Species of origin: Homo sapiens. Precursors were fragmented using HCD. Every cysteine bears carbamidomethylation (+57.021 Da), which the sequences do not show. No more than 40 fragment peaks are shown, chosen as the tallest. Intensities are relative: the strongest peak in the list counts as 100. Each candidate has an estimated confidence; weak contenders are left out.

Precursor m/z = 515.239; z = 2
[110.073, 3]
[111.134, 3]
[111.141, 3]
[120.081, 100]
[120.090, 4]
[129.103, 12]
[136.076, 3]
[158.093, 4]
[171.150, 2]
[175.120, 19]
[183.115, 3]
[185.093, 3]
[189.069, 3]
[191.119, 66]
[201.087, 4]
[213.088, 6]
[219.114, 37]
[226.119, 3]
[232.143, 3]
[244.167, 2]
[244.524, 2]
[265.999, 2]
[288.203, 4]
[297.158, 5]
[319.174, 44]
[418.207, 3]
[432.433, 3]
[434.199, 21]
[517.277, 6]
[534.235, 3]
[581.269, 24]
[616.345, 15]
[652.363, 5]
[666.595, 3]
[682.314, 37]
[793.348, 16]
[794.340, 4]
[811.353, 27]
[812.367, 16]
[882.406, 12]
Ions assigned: y_1 +R 175.120, y_2 +G 232.143, y_3 +S 319.174, y_4 +D 434.199, y_5 +F 581.269, y_6 +T 682.314, y_7 +E 811.353, y_8 +A 882.406, b_2 +FA 219.114, y_1-NH3 158.093, y_7-H2O 793.348, y_7-NH3 794.340, a_2 191.119, int AE 201.087, F immonium 120.081
Putative peptide: FAETFDSGR
Conf.: near certain, 99%
Alternative assignments: nothing close
Share of listed intensity explained: 78%
Backbone bonds with an ion: 8 of 8
Organism: Homo sapiens
Measured neutral mass: 1028.463 Da